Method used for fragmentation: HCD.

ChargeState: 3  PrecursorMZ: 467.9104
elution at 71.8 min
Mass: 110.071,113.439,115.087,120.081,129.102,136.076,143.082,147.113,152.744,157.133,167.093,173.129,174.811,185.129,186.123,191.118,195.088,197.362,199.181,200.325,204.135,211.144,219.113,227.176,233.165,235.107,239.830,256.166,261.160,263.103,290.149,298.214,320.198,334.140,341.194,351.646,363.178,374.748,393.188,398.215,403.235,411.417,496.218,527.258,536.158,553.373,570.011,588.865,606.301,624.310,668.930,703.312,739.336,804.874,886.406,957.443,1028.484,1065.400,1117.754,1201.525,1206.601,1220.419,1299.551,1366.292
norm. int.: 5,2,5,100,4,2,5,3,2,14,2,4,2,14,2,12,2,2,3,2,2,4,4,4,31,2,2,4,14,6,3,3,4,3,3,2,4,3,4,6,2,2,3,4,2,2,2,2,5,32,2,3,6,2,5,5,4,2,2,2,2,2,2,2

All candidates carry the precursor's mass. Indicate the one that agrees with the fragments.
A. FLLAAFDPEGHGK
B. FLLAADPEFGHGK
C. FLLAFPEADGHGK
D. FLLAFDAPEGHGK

Candidate A.

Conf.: secure
Peak assignments:
147.11 y1
204.14 y2
341.19 y3
398.22 y4
527.26 y5
624.31 y6
739.34 y7
886.41 y8
957.44 y9
1028.48 y10
261.16 b2
129.10 y1-H2O
186.12 y2-H2O
606.30 y6-H2O
233.17 a2
115.09 int(AA-CO)
143.08 int(AA)
157.13 int(LA-CO)
167.09 int(GH-CO)
185.13 int(LA)
191.12 int(AF-CO)
195.09 int(GH)
199.18 int(LL-CO)
219.11 int(AF)
227.18 int(LL)
235.11 int(FD-CO)
256.17 int(LAA)
263.10 int(FD)
290.15 int(AAF)
298.21 int(LLA)
334.14 int(AFD)
403.24 int(LAAF)
110.07 imm(H)
120.08 imm(F)